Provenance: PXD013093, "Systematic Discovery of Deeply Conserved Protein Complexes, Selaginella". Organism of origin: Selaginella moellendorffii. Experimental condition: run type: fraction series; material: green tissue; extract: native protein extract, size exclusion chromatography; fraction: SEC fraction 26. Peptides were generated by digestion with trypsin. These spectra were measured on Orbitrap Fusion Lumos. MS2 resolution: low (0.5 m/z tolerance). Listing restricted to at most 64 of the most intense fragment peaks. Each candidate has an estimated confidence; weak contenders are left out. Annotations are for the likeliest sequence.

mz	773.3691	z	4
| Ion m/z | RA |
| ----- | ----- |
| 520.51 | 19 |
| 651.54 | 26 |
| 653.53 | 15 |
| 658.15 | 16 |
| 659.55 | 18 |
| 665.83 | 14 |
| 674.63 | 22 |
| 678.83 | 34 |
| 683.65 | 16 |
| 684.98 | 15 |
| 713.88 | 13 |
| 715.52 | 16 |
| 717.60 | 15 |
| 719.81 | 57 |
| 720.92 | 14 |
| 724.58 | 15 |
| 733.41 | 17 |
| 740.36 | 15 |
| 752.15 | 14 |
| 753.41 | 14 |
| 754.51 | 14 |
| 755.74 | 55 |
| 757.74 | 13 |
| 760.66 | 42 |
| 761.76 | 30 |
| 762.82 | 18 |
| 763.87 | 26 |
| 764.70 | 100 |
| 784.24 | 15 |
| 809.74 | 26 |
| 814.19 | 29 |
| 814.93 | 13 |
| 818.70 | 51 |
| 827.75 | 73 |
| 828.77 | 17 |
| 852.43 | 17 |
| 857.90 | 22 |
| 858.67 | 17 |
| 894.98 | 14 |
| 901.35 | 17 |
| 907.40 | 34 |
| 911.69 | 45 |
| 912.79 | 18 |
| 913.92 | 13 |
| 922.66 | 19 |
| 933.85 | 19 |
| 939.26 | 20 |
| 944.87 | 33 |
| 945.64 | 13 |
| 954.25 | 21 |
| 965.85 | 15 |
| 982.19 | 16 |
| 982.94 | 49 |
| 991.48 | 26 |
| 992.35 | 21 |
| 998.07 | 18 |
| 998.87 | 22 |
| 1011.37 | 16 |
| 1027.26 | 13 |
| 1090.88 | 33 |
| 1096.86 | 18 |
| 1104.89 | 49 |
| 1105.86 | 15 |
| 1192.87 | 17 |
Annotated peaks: 520.51 = y4; 651.54 = y5 +M; 764.70 = y6 +L; 911.69 = y7 +F; 1096.86 = y9 +GQ; 719.81 = y12++ +PDE; 1192.87 = y20++; 784.24 = b13++; 827.75 = b14++ +S; 933.85 = b16++ +PD; 998.07 = b17++ +E; 1090.88 = b19++ +GQ; 944.87 = b24+++; 818.70 = b14-H2O++; 912.79 = y7 M+1
What it could be:
* EMTAHHPWNLM[Oxidation]TTSPDEGQFLMFLLK (confidence 65%)
* EM[Oxidation]TAHHPWNLMTTSPDEGQFLMFLLK (confidence 35%)
Same sequence; the site is what is uncertain.